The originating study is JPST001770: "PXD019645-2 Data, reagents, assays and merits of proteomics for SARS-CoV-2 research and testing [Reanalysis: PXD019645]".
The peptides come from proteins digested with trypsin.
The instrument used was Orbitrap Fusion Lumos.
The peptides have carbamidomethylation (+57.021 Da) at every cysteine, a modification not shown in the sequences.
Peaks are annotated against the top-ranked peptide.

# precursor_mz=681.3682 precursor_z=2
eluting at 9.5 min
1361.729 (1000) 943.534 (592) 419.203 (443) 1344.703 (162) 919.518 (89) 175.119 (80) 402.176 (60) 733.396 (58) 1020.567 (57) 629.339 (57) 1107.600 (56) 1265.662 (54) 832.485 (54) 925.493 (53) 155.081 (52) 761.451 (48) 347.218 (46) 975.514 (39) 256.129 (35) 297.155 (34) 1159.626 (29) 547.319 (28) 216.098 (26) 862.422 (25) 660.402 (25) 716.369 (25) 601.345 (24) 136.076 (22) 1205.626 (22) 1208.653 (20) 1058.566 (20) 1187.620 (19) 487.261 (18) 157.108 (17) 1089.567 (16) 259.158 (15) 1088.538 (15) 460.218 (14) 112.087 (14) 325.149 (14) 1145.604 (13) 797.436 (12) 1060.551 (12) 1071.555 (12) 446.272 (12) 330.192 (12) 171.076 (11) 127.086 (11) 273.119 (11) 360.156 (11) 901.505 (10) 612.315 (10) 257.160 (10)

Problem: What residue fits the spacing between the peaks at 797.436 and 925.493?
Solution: The observed gap, 128.057, agrees with the residue mass of glutamine (Q), 128.059.

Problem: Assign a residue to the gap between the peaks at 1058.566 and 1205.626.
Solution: The gap equals 147.060 and corresponds to phenylalanine (F), which has a residue mass of 147.068.

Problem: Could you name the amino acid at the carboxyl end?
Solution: Residue: arginine (R).

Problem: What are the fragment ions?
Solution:
1361.729  precursor
943.534  y8
419.203  b3
175.119  y1
402.176  b3-NH3
733.396  y6
629.339  b5
925.493  b8
297.155  internal PAQ
1159.626  a10
716.369  y6-NH3
601.345  a5
136.076  imm(Y)
1205.626  y10
1058.566  y9
1187.620  b10
157.108  y1-H2O
1088.538  b9
460.218  internal PAQY
112.087  imm(R-NH3)
797.436  b7
1060.551  a9
360.156  internal FDP
612.315  b5-NH3
257.160  y2-NH3

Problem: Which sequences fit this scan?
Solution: RFDPIPAQYVR
Est. probability: 99%

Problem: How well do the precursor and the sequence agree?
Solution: The mass error is -2.4 ppm, as the calculated m/z is 681.3699.

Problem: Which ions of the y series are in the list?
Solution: y1, y6, y8, y9 and y10.